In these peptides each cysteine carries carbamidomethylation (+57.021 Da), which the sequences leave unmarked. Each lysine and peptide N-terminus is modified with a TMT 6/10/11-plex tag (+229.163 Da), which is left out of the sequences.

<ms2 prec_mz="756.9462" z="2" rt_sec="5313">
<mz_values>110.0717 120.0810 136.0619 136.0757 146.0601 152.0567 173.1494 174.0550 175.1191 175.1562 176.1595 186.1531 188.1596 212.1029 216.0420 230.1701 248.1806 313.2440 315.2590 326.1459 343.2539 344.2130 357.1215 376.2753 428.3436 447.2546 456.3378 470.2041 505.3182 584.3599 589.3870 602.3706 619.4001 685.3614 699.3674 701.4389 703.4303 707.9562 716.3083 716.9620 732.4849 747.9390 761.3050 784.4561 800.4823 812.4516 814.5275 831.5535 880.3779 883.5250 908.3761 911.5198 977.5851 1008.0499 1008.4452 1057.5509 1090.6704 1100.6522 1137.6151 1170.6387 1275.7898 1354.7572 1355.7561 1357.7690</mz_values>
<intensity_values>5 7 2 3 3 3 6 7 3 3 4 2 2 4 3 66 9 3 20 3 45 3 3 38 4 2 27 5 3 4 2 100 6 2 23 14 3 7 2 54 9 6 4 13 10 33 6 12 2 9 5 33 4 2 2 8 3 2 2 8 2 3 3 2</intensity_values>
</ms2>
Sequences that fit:
- LIY(ph)LVPEK: almost certain
PTMs: phosphorylation on Y3
Molecular formula: C64[13C]8H120N11[15N]2O19P
Monoisotopic mass: 1511.8770 Da
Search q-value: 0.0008
Organism: Homo sapiens
Precursor neutral mass: 1511.878 Da
Identified fragments: 602.3706 y3, 230.1701 whole tag, 343.2539 b1, 376.2753 y1, 911.5198 b5, 812.4516 b4, 456.3378 b2, 699.3674 b3, 315.2590 a1, 701.4389 y4, 784.4561 a4, 883.5250 a5, 1170.6387 y7, 1057.5509 y6, 707.9562 p-98(2+), 747.9390 p-18(2+), 814.5275 y5, 470.2041 internal IY(ph)L, 584.3599 y3-18, 428.3436 a2, 216.0420 imm(Y(ph)), 505.3182 y2, 136.0757 imm(Y), 357.1215 internal IY(ph), 1137.6151 b7

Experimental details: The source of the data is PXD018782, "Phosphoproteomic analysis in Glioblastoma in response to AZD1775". The specimen is from Homo sapiens. Conditions of this sample: strain: patient-derived xenograft line GBM84; material: glioblastoma xenograft tumour tissue; health: glioblastoma; method: TMT10plex labelling. The digest was prepared with trypsin. Fragmented by HCD.